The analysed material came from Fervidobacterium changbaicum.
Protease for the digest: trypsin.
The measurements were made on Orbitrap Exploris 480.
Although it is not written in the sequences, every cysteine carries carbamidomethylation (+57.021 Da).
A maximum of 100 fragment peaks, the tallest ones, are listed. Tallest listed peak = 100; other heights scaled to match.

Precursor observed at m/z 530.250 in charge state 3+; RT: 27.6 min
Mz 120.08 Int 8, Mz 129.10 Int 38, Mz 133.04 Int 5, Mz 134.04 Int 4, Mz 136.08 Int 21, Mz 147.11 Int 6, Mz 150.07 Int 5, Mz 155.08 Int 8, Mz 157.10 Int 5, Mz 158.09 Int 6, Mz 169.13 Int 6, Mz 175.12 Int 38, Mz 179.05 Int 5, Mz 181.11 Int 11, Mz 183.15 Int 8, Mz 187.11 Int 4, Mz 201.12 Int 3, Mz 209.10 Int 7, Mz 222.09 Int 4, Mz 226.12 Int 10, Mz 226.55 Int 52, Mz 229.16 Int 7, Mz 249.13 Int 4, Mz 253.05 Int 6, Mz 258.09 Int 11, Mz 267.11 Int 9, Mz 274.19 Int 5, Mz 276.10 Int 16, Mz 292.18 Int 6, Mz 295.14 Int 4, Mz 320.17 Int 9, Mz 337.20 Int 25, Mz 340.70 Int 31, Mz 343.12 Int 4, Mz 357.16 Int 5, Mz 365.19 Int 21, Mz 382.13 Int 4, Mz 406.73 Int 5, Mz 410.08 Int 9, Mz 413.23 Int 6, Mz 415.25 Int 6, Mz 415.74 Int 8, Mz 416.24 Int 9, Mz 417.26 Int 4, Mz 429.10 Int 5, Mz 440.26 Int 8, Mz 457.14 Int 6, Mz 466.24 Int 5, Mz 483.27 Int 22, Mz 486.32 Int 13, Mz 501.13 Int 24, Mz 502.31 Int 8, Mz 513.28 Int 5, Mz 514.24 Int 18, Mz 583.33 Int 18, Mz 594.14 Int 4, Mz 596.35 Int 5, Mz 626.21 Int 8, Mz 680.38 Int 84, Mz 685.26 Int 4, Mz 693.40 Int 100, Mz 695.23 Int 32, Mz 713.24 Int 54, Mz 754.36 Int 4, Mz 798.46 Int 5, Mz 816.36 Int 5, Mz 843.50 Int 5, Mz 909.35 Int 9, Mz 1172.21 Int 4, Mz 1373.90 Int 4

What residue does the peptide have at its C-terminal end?
Arginine [R].

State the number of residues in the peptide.
Number of residues: 14.

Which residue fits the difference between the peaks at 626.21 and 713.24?
The gap equals 87.03 and corresponds to serine (S), which has a residue mass of 87.03.

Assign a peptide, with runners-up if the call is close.
* HEDEDSPVPGLTHR (99%)

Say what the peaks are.
158.09: y1-NH3 | 175.12: y1 | 267.11: b2 | 340.70: y6++ | 382.13: b3 | 413.23: y3 | 583.33: y5 | 626.21: b5 | 680.38: y6 | 695.23: b6-H2O | 713.24: b6 | 909.35: b8

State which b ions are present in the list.
b2, b3, b5, b6 and b8.

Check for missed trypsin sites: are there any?
No site was missed.

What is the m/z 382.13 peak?
That peak, m/z 382.13, is b3: the first 3 residues (HED), charge 1+.

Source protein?
L-lysine 2,3-aminomutase (ablA, A0ABX5QU99), residues 101 to 114.